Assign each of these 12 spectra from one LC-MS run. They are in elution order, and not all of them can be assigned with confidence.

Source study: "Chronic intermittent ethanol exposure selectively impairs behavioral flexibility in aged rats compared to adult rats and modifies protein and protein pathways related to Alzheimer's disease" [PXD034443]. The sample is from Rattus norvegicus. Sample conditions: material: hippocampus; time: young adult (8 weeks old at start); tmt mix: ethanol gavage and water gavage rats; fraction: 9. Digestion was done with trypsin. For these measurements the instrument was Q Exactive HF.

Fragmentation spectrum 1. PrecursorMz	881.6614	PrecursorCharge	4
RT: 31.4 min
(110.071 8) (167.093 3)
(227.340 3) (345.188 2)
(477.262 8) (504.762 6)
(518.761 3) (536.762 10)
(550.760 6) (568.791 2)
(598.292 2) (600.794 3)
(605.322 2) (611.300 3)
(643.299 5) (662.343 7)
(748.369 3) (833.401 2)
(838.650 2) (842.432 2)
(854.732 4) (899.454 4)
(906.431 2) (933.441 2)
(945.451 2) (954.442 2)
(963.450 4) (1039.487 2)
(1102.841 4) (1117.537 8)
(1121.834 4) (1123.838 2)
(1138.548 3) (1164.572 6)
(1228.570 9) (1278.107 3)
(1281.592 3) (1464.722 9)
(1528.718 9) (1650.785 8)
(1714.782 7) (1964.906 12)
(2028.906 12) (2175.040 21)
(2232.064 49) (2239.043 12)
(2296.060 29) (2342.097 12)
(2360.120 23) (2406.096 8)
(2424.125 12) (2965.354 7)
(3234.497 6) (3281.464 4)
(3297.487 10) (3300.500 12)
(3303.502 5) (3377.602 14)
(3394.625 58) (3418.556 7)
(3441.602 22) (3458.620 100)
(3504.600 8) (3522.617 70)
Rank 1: [TMTpro]-GDQGPM[Oxidation]GHQGPIGQEGEP[Oxidation]GRP[Oxidation]GSP[Oxidation]GLP[Oxidation]GM[Oxidation]P[Oxidation]GR
Match probability: 35%
Other candidates: nothing close
Annotated peaks: immonium H (110.071), y3+ (345.188), b2+ (477.262), b8++ (550.760), y6-CH4SO+ (598.292), b3+ (605.322), b10++ (643.299), b4+ (662.343), b12++ (748.369), b6-CH4SO+ (842.432), b7-CH4SO+ (899.454), b6+ (906.431), y9+ (945.451), b7+ (963.450), y12-CH4SO+ (1138.548), b9-CH4SO+ (1164.572), b9+ (1228.570), b23-NH3++ (1281.592), y15-CH4SO+ (1464.722), y15+ (1528.718), y17-CH4SO+ (1650.785), y17+ (1714.782), y20-CH4SO+ (1964.906), y20+ (2028.906), y22-CH4SO+ (2175.040), y23-CH4SO+ (2232.064), y22+ (2239.043), y23+ (2296.060), y24-CH4SO+ (2360.120), y24-H2O+ (2406.096), y24+ (2424.125)

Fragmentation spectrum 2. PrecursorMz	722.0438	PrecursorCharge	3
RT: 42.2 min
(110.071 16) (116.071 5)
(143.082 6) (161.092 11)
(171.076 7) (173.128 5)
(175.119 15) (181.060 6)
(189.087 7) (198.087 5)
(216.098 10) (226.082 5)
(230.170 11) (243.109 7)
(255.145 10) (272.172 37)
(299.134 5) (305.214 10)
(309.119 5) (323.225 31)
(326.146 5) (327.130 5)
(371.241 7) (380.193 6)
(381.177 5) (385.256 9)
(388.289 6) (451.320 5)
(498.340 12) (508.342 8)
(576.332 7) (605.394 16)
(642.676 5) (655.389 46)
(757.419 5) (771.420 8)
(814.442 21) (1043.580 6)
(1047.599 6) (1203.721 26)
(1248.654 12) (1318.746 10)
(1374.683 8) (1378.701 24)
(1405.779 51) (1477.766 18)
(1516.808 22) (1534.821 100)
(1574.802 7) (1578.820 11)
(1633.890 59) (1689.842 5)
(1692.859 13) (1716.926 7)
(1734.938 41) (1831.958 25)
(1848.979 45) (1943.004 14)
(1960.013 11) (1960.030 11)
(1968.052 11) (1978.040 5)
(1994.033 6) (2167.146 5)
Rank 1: TSQNTVESDK[TMTpro]DGNLVPR
Match probability: 90%
Other candidates: nothing close
Annotated peaks: a2+ (161.092), b2-H2O+ (171.076), y1+ (175.119), b2+ (189.087), y2-NH3+ (255.145), y2+ (272.172), b3-H2O+ (299.134), cleaved tag (305.214), y3+ (371.241), y6+ (655.389)

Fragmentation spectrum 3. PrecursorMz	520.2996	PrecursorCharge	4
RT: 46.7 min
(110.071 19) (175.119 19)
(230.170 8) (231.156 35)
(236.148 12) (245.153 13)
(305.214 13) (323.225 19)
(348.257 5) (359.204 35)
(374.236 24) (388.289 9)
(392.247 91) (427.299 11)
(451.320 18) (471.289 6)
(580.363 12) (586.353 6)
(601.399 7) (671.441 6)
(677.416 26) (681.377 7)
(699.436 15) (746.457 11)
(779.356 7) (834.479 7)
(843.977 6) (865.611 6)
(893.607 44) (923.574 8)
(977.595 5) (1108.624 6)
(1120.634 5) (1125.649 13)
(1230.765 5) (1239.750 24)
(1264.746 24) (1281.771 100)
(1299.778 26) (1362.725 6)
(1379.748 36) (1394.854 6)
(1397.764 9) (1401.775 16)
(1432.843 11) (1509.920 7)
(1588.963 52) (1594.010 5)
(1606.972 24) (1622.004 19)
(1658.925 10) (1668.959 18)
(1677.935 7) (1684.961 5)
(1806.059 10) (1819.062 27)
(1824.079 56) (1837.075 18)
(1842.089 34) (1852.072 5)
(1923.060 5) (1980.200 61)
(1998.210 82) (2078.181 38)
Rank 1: [TMTpro]-SPPIPAK[TMTpro]PRS[Phospho]PSR
Match probability: 98%
Other candidates: nothing close
Annotated peaks: y1+ (175.119), cleaved tag (305.214), y3+ (359.204), b1+ (392.247), b2-H2O+ (471.289), b3+ (586.353), int. PAK[TMTpro] (601.399), a4+ (671.441), y6-H3PO4+ (681.377), b4+ (699.436), y11-H3PO4++ (746.457), y6+ (779.356), y12++ (843.977), y9-H3PO4+ (1281.771), y9-NH3+ (1362.725), y9+ (1379.748), y10-H3PO4+ (1394.854), y12-H3PO4+ (1588.963), b10-H3PO4+ (1622.004), p+ (2078.181)

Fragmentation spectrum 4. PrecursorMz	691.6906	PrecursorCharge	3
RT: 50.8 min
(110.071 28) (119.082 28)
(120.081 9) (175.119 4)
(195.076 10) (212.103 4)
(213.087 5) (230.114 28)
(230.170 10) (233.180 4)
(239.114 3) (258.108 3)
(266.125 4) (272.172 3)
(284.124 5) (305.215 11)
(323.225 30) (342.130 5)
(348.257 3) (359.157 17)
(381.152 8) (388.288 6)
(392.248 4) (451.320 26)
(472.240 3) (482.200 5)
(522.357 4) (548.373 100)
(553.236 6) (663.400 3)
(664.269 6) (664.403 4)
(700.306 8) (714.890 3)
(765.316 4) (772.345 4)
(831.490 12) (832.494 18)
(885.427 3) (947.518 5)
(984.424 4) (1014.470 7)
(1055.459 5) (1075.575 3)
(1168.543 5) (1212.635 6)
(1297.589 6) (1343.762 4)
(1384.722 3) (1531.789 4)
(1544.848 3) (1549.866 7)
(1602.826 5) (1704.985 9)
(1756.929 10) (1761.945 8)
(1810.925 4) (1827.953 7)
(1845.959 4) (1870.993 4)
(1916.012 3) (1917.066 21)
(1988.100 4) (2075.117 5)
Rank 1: TQELAFATHQDPADPK[TMTpro]
Match probability: 90%
Other candidates: nothing close
Annotated peaks: immonium H (110.071), immonium F (120.081), b2-H2O+ (212.103), b2-NH3+ (213.087), b2+ (230.114), int. TH (239.114), int. QE (258.108), int. HQ (266.125), int. DPA (284.124), cleaved tag (305.215), b3-NH3+ (342.130), b3+ (359.157), int. HQD (381.152), y1+ (451.320), b4+ (472.240), int. THQD (482.200), y2+ (548.373), y3+ (663.400), y5+ (831.490)

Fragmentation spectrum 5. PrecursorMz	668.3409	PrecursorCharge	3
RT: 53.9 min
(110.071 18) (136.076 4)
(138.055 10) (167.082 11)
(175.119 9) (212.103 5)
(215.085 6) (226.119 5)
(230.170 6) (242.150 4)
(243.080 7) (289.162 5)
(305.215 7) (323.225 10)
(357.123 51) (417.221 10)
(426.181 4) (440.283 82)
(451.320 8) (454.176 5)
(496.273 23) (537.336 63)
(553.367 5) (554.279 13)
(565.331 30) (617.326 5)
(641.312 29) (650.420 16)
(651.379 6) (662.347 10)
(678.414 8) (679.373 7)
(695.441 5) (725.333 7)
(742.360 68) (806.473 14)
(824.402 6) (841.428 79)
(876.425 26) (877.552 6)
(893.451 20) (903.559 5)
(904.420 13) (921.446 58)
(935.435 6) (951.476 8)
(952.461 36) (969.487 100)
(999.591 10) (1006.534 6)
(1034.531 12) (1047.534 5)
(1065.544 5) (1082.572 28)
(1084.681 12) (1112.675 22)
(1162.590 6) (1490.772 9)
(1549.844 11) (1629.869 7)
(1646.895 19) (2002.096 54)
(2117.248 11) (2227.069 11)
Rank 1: [TMTpro]-QMN[Ammonia-loss]PYIQVTSHQNR
Match probability: 50%
Other candidates: [TMTpro]-Q[Ammonia-loss]MNPYIQVTSHQNR, probability 20%
The peaks do not settle the modification site.
Annotated peaks (top candidate): immonium H (110.071), immonium Y (136.076), y1+ (175.119), int. IQ (242.150), y2+ (289.162), cleaved tag (305.215), y3+ (417.221), y4+ (554.279), y5+ (641.312), y6-NH3+ (725.333), y6+ (742.360), y7-NH3+ (824.402), y7+ (841.428), a5+ (893.451), b5-NH3+ (904.420), b5+ (921.446), y8-H2O+ (951.476), y8-NH3+ (952.461), y8+ (969.487), a6+ (1006.534), b6+ (1034.531), y9-NH3+ (1065.544), y9+ (1082.572), b7+ (1162.590)

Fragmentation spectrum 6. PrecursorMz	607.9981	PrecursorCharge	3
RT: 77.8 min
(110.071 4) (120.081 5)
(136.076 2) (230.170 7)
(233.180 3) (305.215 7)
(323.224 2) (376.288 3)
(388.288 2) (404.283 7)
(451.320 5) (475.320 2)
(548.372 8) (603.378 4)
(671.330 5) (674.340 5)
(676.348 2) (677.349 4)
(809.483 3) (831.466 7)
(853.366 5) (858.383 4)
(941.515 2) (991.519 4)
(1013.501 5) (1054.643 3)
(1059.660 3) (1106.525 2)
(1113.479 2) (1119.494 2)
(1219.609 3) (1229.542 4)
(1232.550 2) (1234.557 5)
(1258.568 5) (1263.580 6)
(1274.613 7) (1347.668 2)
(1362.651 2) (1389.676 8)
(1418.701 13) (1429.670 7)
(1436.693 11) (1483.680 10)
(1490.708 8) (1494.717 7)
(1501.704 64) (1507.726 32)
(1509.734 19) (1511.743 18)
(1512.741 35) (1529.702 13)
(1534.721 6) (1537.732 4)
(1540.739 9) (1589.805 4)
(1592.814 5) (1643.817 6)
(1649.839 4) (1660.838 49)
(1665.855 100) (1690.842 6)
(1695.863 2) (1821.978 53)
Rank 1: [TMTpro]-VAQLC[Carbamidomethyl]DFNPK[TMTpro] with a sodium ion in place of a proton (+21.982 Da) (unlocalised)
Match probability: 40%
Other candidates: nothing close
Annotated peaks: immonium F (120.081), cleaved tag (305.215), a1+ (376.288), b1+ (404.283), y1+ (451.320), b2+ (475.320), y2+ (548.372), b3+ (603.378), y8++ (674.340), y4+ (809.483), b6+ (1013.501), y6+ (1106.525), y7+ (1219.609), b8+ (1274.613), y8+ (1347.668), y9+ (1418.701), p+ (1821.978)

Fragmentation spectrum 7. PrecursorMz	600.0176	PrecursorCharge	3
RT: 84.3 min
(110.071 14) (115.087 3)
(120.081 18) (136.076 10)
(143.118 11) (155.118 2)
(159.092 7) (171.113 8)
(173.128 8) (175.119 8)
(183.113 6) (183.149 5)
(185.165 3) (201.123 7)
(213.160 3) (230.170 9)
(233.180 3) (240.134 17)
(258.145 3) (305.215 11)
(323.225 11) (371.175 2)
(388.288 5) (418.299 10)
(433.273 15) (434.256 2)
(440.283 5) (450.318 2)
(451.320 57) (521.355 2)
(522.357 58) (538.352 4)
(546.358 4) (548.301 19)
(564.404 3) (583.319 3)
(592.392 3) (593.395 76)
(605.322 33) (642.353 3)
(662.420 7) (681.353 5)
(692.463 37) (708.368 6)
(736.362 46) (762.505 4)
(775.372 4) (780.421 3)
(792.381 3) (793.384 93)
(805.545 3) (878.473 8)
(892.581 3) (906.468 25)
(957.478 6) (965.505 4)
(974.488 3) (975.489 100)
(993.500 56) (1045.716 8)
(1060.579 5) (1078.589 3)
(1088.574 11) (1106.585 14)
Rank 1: [TMTpro]-QN[Deamidated]GMGLSIVAAK[TMTpro]
Match probability: 98%
Other candidates: nothing close
Annotated peaks: int. GL-CO (143.118), int. GL (171.113), int. LS-CO (173.128), int. LS-H2O (183.113), int. IV-CO (185.165), int. LS (201.123), int. IV (213.160), int. GLS-H2O (240.134), int. GLS (258.145), cleaved tag (305.215), b1+ (433.273), y1+ (451.320), y2+ (522.357), b2+ (548.301), y3+ (593.395), b3+ (605.322), y4+ (692.463), a4+ (708.368), b4+ (736.362), b5-H2O+ (775.372), b5+ (793.384), y5+ (805.545), a6+ (878.473), y6+ (892.581), b6+ (906.468), a7+ (965.505), b7-H2O+ (975.489), b7+ (993.500), a8+ (1078.589), b8-H2O+ (1088.574), b8+ (1106.585)

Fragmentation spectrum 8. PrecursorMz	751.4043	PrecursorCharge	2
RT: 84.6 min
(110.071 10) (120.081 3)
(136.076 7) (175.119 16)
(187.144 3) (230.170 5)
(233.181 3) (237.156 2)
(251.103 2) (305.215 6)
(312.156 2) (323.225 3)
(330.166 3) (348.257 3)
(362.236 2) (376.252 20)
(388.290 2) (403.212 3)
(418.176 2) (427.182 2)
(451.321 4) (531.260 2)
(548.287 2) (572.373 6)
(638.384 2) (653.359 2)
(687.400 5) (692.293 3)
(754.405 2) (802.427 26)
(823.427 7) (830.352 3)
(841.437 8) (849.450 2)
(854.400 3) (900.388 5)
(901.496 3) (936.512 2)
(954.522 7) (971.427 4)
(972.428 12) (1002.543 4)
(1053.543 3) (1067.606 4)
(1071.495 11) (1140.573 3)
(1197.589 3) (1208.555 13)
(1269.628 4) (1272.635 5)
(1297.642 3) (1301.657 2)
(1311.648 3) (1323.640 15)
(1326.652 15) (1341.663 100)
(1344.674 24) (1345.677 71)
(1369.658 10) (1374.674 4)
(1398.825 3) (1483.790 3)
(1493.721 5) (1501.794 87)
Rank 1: [TMTpro]-GSGFTSLLMER
Match probability: 90%
Other candidates: nothing close
Annotated peaks: immonium F (120.081), y1+ (175.119), cleaved tag (305.215), b1+ (362.236), y3-NH3+ (418.176), y4-NH3+ (531.260), y4+ (548.287), b4+ (653.359), b5+ (754.405), b6-H2O+ (823.427), b6+ (841.437), y7+ (849.450), b7-H2O+ (936.512), b7+ (954.522), y9+ (1053.543), b8+ (1067.606), y10+ (1140.573), p+ (1501.794)

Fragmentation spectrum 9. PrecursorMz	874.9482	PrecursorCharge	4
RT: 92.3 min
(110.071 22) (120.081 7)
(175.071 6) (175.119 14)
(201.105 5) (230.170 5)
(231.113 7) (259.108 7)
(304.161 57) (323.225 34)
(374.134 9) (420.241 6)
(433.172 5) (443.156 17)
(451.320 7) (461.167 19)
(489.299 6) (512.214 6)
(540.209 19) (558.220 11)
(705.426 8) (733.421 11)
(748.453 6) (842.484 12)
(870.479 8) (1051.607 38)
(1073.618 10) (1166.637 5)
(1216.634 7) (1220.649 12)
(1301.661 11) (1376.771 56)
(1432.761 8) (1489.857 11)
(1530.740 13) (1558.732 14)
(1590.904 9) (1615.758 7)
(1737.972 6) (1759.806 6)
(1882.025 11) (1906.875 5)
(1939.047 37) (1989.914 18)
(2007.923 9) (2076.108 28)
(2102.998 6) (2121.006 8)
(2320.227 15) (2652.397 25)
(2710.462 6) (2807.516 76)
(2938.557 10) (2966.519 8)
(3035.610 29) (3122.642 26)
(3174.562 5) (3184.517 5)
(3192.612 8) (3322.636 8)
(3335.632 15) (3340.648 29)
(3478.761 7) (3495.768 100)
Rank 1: [TMTpro]-Q[Ammonia-loss]FDSPMPSPFHGGSFTLPLDTVK[TMTpro]DER
Match probability: 35%
Other candidates: nothing close
Annotated peaks: immonium H (110.071), immonium F (120.081), y1+ (175.119), y2+ (304.161), int. DTVK[TMTpro] (748.453), y6+ (1051.607), y7+ (1166.637), y9+ (1376.771), y10+ (1489.857), a11+ (1530.740), b11+ (1558.732), y11+ (1590.904), b12+ (1615.758), y12+ (1737.972), b14+ (1759.806), y14+ (1882.025), b15+ (1906.875), y15+ (1939.047), b16-H2O+ (1989.914), b16+ (2007.923), y16+ (2076.108), b17-H2O+ (2102.998), b17+ (2121.006), y18+ (2320.227), b25+ (3322.636)

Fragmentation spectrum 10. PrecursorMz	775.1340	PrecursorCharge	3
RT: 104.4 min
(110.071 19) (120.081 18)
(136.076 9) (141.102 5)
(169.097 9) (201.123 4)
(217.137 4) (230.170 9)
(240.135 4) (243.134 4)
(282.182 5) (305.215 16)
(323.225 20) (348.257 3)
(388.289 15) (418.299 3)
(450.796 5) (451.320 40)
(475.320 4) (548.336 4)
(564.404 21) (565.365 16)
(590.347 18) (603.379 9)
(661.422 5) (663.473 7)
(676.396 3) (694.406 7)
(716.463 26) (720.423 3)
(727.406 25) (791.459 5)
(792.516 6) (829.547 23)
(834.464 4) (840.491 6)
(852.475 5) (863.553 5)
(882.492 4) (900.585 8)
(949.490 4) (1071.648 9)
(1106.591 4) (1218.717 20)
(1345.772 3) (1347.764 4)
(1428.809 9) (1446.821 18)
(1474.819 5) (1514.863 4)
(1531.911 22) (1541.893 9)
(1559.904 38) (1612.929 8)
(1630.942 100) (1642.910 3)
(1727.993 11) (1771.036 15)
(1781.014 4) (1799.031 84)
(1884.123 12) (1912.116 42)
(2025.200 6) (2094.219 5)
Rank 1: [TMTpro]-QVAIIAGNFELAEVIK[TMTpro]
Match probability: 99%
Other candidates: nothing close
Annotated peaks: immonium F (120.081), cleaved tag (305.215), y1+ (451.320), y2+ (564.404), b3+ (603.379), y3+ (663.473), b4+ (716.463), y4+ (792.516), b5+ (829.547), y5+ (863.553), b6+ (900.585), b8+ (1071.648), b9+ (1218.717), b10+ (1347.764), b12-NH3+ (1514.863), b13-H2O+ (1642.910)

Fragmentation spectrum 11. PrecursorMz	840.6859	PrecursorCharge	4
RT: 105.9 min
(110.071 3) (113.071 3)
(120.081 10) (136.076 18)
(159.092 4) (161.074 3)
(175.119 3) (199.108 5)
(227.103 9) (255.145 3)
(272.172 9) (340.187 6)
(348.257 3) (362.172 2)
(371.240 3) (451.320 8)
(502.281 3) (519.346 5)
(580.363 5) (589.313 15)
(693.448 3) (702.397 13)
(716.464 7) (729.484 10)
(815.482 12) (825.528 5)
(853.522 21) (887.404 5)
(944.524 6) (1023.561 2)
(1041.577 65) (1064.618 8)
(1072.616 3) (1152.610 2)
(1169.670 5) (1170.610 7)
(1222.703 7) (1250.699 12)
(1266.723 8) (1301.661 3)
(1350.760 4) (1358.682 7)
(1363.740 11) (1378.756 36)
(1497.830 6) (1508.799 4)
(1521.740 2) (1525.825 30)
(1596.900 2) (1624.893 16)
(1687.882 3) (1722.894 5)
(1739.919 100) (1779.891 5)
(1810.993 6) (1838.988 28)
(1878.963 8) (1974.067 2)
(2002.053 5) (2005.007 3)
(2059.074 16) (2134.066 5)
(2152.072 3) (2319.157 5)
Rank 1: [TMTpro]-QLGLHPNWQFVDVYGMEPELLSMVPR
Match probability: 99%
Other candidates: nothing close
Annotated peaks: immonium H (110.071), immonium F (120.081), immonium Y (136.076), immonium W (159.092), y1+ (175.119), int. EP-CO (199.108), int. EP (227.103), y2-NH3+ (255.145), y2+ (272.172), int. PEL (340.187), int. FVD (362.172), y3+ (371.240), y4+ (502.281), y5+ (589.313), y6+ (702.397), b4+ (716.464), y7+ (815.482), a5+ (825.528), b5+ (853.522), y8+ (944.524), y9-H2O+ (1023.561), y9+ (1041.577), b7+ (1064.618), y10-H2O+ (1152.610), y10+ (1170.610), a8+ (1222.703), b8+ (1250.699), y11+ (1301.661), a9+ (1350.760), y12+ (1358.682), b9+ (1378.756), a10+ (1497.830), b10-NH3+ (1508.799), y13+ (1521.740), b10+ (1525.825), a11+ (1596.900), b11+ (1624.893), b12-NH3+ (1722.894), b12+ (1739.919), a13+ (1810.993), b13+ (1838.988), a14+ (1974.067), b14+ (2002.053), b15+ (2059.074), b17+ (2319.157)

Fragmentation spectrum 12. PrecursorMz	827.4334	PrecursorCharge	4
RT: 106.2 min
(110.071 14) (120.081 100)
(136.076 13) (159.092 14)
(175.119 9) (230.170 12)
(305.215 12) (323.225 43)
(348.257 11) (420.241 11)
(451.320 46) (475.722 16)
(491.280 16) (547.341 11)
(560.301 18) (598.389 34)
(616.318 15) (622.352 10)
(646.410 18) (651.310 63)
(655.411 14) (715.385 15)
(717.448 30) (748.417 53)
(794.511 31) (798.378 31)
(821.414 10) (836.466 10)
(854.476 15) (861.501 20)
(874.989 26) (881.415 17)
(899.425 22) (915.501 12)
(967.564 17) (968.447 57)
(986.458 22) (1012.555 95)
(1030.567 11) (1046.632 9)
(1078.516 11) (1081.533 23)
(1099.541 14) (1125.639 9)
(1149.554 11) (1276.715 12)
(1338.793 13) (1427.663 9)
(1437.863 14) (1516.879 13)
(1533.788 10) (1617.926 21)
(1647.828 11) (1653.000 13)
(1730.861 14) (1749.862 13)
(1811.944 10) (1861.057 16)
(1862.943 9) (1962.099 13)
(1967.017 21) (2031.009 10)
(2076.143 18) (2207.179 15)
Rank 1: [TMTpro]-NEC[Carbamidomethyl]LEAGALFQ[Deamidated]DPSFPALPSSLGFK[TMTpro] isolated at M+2
Match probability: 75%
Other candidates: nothing close
Annotated peaks: immonium F (120.081), cleaved tag (305.215), y1+ (451.320), y2+ (598.389), y3+ (655.411), b4+ (821.414), y14-H2O++ (874.989), b7+ (1078.516), b8+ (1149.554)